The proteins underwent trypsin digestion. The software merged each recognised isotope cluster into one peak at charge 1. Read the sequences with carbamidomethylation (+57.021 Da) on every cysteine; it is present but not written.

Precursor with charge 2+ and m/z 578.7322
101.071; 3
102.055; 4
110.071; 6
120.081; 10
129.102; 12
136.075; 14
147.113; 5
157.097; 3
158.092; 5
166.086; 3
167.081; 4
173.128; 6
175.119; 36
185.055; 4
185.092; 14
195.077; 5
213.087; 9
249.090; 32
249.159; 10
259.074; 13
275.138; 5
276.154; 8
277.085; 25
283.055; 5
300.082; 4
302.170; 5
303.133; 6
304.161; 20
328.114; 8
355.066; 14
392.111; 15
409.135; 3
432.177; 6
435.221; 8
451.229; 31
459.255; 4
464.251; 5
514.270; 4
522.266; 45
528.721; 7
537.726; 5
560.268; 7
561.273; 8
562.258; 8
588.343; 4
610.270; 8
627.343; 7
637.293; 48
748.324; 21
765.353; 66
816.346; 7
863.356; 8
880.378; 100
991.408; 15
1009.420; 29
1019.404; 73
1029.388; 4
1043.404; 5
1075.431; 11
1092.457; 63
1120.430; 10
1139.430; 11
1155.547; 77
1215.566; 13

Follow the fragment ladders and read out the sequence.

With m/z 578.7322 and charge 2+, the precursor has a neutral mass of 1155.450 Da.

y series, read from the C-terminus, starting from water plus a proton (19.018):
y1 175.119: +156.101 = R
y2 304.161: +129.042 = E
y3 451.229: +147.068 = F
y4 522.266: +71.037 = A
y5 637.293: +115.027 = D
y6 765.353: +128.060 = Q
y7 880.378: +115.025 = D
y8 1009.420: +129.042 = E
Going from the last y ion to the whole peptide (MH+): 147.04 = M(+15.99)

Beginning at a proton (1.007), read the b ions from the N-terminus:
b2 277.085: +276.078 = a mass that would fit E + M(+15.99)
b3 392.111: +115.026 = D

Peptide match M(ox)EDQDAFER; calc. mass 1155.450 Da.

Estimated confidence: 99%
Peak identities: {"880.378": "y7", "765.353": "y6", "637.293": "y5", "522.266": "y4", "175.119": "y1", "249.090": "a2", "451.229": "y3", "1009.420": "y8", "277.085": "b2", "748.324": "y6-NH3", "304.161": "y2", "991.408": "y8-H2O", "392.111": "b3", "259.074": "b2-H2O", "120.081": "immonium F", "213.087": "b2-CH4SO", "863.356": "y7-NH3", "328.114": "b3-CH4SO", "432.177": "y7-NH3²⁺", "158.092": "y1-NH3", "102.055": "immonium E", "101.071": "immonium Q"}